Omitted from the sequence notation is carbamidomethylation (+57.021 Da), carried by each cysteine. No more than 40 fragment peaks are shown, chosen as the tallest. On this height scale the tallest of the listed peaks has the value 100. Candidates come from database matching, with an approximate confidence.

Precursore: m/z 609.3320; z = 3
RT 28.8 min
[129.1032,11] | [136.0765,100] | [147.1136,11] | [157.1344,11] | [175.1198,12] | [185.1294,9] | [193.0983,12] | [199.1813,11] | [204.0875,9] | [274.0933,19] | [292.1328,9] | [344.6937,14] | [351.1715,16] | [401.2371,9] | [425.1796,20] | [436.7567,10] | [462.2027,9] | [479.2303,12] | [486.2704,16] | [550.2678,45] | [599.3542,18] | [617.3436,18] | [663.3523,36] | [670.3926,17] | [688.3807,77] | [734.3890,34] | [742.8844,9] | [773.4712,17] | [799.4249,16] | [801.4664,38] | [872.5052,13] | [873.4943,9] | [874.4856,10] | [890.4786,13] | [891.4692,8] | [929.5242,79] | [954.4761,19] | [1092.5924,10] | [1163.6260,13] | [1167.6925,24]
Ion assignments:
y1 +K: 147.1136
y3 +M[Oxidation]G: 351.1715
y4 +Q: 479.2303
y5 +A: 550.2678
y6 +L: 663.3523
y7 +A: 734.3890
y9 +GY: 954.4761
b5: 617.3436
b6 +A: 688.3807
b6^2: 344.6937
b7 +I: 801.4664
b7^2: 401.2371
b8 +A: 872.5052
b8^2: 436.7567
b9 +G: 929.5242
b10 +Y: 1092.5924
b11 +A: 1163.6260
y1-H2O: 129.1032
y4-NH3: 462.2027
y5-CH4SO: 486.2704
y6-CH4SO: 599.3542
y7-CH4SO: 670.3926
y9-CH4SO: 890.4786
a7: 773.4712
AI-CO internal: 157.1344
AI internal: 185.1294
AGY internal: 292.1328
immonium Y: 136.0765
Candidate: RPYTVAIAGYALAQM[Oxidation]GK (99%)
Molecular formula: C82H132N22O23S; Monoisotopic mass: 1824.9556 Da; Mass error: +10.1 ppm; Intensity explained: 81%; Cleavages seen: 11 of 16; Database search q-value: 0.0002; Measured neutral mass: 1824.974 Da

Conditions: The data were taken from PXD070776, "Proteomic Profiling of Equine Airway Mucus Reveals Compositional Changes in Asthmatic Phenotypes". The biological source of the sample is Equus caballus. Experimental condition: material: airway mucus from bronchoalveolar lavage fluid; extract: Alcian Blue precipitated mucus pellet, FASP tryptic digest. Proteins were cut into peptides with trypsin. The peptide ions were fragmented by HCD; the mass spectrometer was Q Exactive HF.